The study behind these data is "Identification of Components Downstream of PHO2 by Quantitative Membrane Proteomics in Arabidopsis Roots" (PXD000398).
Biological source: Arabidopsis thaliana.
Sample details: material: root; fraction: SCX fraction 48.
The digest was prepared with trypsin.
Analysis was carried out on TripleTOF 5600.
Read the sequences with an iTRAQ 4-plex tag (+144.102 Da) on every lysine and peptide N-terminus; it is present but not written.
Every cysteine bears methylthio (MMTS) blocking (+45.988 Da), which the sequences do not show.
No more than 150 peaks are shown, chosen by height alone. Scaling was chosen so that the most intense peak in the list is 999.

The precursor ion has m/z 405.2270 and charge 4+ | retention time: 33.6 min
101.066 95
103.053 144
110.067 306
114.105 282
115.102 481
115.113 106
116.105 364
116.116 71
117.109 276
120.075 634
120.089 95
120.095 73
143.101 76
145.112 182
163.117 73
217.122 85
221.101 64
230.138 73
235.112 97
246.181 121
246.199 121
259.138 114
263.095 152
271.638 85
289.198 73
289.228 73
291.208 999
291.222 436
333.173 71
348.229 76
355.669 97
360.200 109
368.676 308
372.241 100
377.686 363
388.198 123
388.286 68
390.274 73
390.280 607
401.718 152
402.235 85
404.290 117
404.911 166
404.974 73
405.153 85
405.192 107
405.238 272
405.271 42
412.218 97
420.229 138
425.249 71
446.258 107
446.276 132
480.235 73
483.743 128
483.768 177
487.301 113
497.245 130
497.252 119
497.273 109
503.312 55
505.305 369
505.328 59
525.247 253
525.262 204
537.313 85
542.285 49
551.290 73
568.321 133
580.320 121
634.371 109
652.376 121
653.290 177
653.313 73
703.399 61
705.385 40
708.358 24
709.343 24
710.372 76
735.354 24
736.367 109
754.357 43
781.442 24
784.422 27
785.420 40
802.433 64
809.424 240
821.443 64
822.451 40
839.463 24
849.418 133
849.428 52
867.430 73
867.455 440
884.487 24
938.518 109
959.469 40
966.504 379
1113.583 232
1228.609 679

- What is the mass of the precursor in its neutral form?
  1616.879 Da. Working: subtract the proton mass 1.00728 from the m/z, then multiply by 4.

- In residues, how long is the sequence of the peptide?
  11 residues in total.

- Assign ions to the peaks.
  390.280,y2 +VK
505.305,y3 +D
652.376,y4 +F
388.198,b2 +NE
525.247,b3 +H
653.313,b4 +Q
754.357,b5 +T
377.686,b5(2+)
867.455,b6 +L
966.504,b7 +V
483.768,b7(2+)
1113.583,b8 +F
1228.609,b9 +D
487.301,y3-H2O
634.371,y4-H2O
368.676,b5-H2O(2+)
849.428,b6-H2O
360.200,a2
497.252,a3
938.518,a7
114.105,reporter
115.102,reporter
115.113,reporter
116.105,reporter
116.116,reporter
117.109,reporter

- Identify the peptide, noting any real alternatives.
  1) NEHQTLVFDVK - 99%